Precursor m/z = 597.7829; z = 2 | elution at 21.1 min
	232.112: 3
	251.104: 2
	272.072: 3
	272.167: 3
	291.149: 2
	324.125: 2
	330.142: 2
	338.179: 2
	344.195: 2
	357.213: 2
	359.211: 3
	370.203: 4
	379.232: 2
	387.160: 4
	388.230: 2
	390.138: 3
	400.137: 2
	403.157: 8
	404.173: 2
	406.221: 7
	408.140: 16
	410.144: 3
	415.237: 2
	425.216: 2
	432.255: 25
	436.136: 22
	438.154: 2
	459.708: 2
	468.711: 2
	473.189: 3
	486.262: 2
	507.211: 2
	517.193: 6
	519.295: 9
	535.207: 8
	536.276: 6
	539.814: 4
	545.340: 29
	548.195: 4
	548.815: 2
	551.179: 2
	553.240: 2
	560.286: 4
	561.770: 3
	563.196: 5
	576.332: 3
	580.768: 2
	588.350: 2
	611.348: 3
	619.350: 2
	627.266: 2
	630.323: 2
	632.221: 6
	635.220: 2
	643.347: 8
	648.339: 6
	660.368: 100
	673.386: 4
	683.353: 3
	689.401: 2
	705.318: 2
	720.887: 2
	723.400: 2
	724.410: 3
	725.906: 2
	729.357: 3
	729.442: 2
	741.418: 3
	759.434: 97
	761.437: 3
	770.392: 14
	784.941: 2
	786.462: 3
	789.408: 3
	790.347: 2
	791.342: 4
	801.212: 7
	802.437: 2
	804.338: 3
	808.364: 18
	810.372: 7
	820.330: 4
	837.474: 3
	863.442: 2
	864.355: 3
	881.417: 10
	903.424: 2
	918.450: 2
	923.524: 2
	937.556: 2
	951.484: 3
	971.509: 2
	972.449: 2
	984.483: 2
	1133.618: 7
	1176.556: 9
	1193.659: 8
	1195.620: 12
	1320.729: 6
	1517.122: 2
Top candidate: (fo)-EDYVDLGVTR
Certainty: 0.80
Measured neutral mass: 1193.551 Da
Fragment assignments: 660.368 (y6), 759.434 (y7), 545.340 (y5), 432.255 (y4), 436.136 (b3), 408.140 (a3), 643.347 (y6-NH3), 535.207 (b4), 632.221 (b5-H2O), 517.193 (b4-H2O), 820.330 (b7), 741.418 (y7-H2O), 507.211 (a4), 415.237 (y4-NH3)

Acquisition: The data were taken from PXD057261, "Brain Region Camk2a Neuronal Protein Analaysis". Organism of origin: Mus musculus. Camk2a+ excitatory neurons in mice were labelled in vivo with a cell-type-specific BONCAT tool (mutant PheRS expressed under Camk2a-Cre), brain regions were dissected, and labelled nascent proteins were enriched and analysed by LC-MS. These runs compare cortex from a BONCAT transgenic mouse with a wild-type background control to identify labelled neuronal proteins. The sample: extract: BONCAT-labelled protein enrichment (DBCO beads). The protease used was trypsin. Spectra were acquired on timsTOF Pro.